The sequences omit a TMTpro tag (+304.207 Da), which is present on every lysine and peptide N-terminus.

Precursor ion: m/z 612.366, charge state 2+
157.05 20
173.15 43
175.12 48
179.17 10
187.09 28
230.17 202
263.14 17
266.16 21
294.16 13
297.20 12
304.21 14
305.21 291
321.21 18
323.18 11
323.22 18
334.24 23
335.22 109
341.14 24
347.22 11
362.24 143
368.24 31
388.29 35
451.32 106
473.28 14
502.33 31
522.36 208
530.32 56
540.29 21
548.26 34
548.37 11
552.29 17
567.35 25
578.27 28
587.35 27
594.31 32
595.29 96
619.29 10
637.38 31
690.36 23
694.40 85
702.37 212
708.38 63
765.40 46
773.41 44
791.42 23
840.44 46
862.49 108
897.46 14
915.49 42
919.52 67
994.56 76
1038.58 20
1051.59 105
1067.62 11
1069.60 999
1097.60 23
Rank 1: GAGPDAK
Est. probability: 70%
Runners-up: GAPGDAK, probability 10%; none of these, probability 20%
These differ by one swap of neighbours.
Neutral mass: 1222.717 Da
Fragment assignments for the leading candidate:
157.05 20 unassigned
173.15 43 unassigned
175.12 48 unassigned
179.17 10 unassigned
187.09 28 unassigned
230.17 202 unassigned
263.14 17 unassigned
266.16 21 unassigned
294.16 13 unassigned
297.20 12 unassigned
304.21 14 unassigned
305.21 291 intact tag
321.21 18 unassigned
323.18 11 unassigned
323.22 18 unassigned
334.24 23 a1
335.22 109 unassigned
341.14 24 AGPD internal
347.22 11 unassigned
362.24 143 b1
368.24 31 unassigned
388.29 35 unassigned
451.32 106 y1
473.28 14 unassigned
502.33 31 unassigned
522.36 208 y2
530.32 56 unassigned
540.29 21 unassigned
548.26 34 unassigned
548.37 11 unassigned
552.29 17 unassigned
567.35 25 unassigned
578.27 28 unassigned
587.35 27 b4
594.31 32 unassigned
595.29 96 unassigned
619.29 10 unassigned
637.38 31 y3
690.36 23 unassigned
694.40 85 unassigned
702.37 212 b5
708.38 63 unassigned
765.40 46 unassigned
773.41 44 b6
791.42 23 unassigned
840.44 46 unassigned
862.49 108 y6
897.46 14 unassigned
915.49 42 unassigned
919.52 67 unassigned
994.56 76 unassigned
1038.58 20 unassigned
1051.59 105 unassigned
1067.62 11 unassigned
1069.60 999 unassigned
1097.60 23 unassigned

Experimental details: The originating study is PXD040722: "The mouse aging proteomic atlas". Material from Mus musculus was analysed. The sample: strain: C57BL/6J; genotype: wild type; mixed in run: ages 6, 15, 24 and 30 months. Digested with trypsin. Data acquired on Orbitrap Fusion Lumos.